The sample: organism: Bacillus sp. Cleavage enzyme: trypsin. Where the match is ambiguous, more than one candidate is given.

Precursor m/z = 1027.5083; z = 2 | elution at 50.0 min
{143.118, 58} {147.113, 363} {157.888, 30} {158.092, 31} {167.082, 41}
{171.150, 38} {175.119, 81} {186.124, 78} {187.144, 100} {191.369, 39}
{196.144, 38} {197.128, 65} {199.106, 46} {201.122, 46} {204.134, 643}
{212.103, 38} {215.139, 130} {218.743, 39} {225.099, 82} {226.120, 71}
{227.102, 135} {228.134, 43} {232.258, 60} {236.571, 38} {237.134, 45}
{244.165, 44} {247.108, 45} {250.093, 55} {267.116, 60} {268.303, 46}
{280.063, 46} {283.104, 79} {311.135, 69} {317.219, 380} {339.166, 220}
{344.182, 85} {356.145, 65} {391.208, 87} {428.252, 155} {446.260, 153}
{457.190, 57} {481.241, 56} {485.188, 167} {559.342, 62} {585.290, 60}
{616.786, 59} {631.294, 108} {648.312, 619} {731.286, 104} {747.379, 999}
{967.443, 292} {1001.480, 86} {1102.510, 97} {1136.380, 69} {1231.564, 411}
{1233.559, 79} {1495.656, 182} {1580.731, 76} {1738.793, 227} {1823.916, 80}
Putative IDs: {"SFRQEVPEEEYTIELGK": "99%"}
Calculated mass: 2053.0004 Da
Precursor error: +0.8 ppm
Matched intensity: 65%
Backbone bonds with an ion: 10 of 16
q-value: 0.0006
Stretches of unproven order: S1-R3, Q4-E5, P7-E9, Y11-T12
Assignments: y1 147.113; y2-H2O 186.124; int(TI-CO) 187.144; int(VP) 197.128; int(PE-CO) 199.106; y2 204.134; int(TI) 215.139; int(PE) 227.102; y3 317.219; int(TIE) 344.182; int(PEE) 356.145; b3 391.208; y4-H2O 428.252; y4 446.260; int(PEEE) 485.188; y5 559.342; b5-NH3 631.294; b5 648.312; b6 747.379; b9 1102.510; b10 1231.564; b12 1495.656